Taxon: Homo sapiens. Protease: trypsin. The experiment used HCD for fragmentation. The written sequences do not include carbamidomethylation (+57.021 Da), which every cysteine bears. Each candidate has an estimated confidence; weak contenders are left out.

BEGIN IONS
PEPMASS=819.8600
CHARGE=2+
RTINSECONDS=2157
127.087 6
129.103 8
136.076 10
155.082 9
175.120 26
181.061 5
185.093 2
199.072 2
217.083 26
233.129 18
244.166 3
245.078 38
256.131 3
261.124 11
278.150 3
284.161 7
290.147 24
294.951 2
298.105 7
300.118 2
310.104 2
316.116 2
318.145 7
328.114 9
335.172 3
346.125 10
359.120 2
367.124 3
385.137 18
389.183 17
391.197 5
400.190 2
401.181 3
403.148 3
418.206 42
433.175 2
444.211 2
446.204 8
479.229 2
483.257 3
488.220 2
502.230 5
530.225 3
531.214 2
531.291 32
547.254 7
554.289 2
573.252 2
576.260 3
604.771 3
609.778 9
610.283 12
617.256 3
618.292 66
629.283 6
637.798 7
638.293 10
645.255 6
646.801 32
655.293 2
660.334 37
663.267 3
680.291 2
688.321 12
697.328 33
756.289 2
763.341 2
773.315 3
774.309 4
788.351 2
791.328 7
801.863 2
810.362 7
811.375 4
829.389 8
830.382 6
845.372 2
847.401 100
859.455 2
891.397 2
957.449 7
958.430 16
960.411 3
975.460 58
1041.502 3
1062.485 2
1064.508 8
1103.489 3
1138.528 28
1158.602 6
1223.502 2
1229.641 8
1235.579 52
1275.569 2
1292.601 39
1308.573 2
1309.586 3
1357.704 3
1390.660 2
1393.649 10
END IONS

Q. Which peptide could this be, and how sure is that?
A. N(+0.98)ETGPYQCEIRDR
Estimated probability: 0.98

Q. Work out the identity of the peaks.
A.
mz,ion
136.076,immonium Y
175.120,y1
217.083,a2
245.078,b2
256.131,internal TGP
290.147,y2
318.145,internal GPY
328.114,b3-H2O
346.125,b3
385.137,b4-H2O
389.183,internal PYQ
403.148,b4
446.204,internal GPYQ
610.283,y9-NH3^2
645.255,b6-H2O
663.267,b6
773.315,b7-H2O
791.328,b7

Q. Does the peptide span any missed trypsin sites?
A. Count: 1. Location: after R11.

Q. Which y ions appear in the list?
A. y1 and y2.